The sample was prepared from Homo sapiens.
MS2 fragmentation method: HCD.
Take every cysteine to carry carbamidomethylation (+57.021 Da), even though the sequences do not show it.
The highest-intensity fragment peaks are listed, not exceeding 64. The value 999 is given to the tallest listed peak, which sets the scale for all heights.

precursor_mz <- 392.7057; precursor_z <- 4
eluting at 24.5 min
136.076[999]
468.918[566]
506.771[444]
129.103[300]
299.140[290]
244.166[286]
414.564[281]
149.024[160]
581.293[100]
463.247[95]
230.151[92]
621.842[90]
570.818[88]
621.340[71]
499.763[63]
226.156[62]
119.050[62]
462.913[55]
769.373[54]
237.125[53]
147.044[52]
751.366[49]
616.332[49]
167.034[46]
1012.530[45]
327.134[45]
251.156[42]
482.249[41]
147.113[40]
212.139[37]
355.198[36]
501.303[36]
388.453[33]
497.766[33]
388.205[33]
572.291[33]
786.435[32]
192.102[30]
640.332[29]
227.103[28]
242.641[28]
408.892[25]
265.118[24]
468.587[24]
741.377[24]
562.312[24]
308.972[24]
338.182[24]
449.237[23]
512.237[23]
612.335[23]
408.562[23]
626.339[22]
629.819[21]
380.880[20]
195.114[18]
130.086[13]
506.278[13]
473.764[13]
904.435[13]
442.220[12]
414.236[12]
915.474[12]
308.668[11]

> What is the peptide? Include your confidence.
YYTKPQ[+0.9840]GLDKEPK - 0.99

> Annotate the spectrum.
ion	m/z
imm(Y)	136.076
y12+++	468.918
y9++	506.771
y1-H2O+	129.103
a2+	299.140
y2+	244.166
y11+++	414.564
int. TK	230.151
y11++ isotope	621.842
y10++	570.818
y11++	621.340
y2-H2O+	226.156
int. YT-CO	237.125
y5+	616.332
y9+	1012.530
b2+	327.134
y4++	251.156
y1+	147.113
int. TK-H2O	212.139
y3-H2O+	355.198
y4+	501.303
p-NH3++++	388.453
y9-H2O++	497.766
p-H2O++++	388.205
y7+	786.435
int. PQ[+0.9840]GLDK	640.332
int. PQ[+0.9840]	227.103
y4-NH3++	242.641
int. YT	265.118
y9+++	338.182
y8-H2O++	449.237
int. PQ[+0.9840]GLD	512.237
y11-H2O++	612.335
y10+++	380.880
y1-NH3+	130.086
b11+++	442.220
int. GLDK	414.236
y8+	915.474
y5++	308.668

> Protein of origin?
Ankyrin repeat and MYND domain-containing protein 2 (ANKMY2, Q8IV38), residues 143 to 155.

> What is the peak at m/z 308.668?
At m/z 308.668 the ion is y5++, which denotes the last 5 residues (DKEPK), charge 2+.

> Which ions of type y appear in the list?
y1, y2, y4, y5, y7, y8, y9, y10, y11 and y12.

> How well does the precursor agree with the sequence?
theoretical_mz=392.7055; error=+0.5 ppm.